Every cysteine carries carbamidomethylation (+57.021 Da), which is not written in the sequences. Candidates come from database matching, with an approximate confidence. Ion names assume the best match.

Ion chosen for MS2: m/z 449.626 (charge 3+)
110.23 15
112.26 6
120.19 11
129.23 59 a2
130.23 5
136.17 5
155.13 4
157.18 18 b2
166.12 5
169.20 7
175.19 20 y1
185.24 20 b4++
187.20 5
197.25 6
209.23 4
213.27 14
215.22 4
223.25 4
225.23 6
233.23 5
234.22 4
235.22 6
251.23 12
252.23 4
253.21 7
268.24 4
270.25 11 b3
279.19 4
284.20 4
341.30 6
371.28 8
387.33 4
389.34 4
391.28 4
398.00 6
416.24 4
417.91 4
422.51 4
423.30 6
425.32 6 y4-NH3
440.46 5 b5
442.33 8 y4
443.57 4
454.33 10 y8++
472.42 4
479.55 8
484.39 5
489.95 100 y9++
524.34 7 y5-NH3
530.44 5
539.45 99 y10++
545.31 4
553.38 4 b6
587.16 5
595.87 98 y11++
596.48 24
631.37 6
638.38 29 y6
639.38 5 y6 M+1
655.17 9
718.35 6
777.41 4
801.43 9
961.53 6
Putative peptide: GVLVALRPVPGIR
ID confidence: secure
Could also be: nothing close
Molecular formula: C62H111N19O14; Calculated monoisotopic mass: 1345.8558 Da; Matched intensity: 62%; Backbone bonds with an ion: 8 of 12; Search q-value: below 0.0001; Order not shown by the fragments: G1-V2, P8-V9, P10-I12

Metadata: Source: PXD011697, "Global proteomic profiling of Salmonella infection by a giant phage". Sample origin: Salmonella phage SPN3US. Cleavage enzyme: trypsin. Mass spectrometer used: Orbitrap Fusion Lumos. Fragment m/z values are accurate only to about 0.5.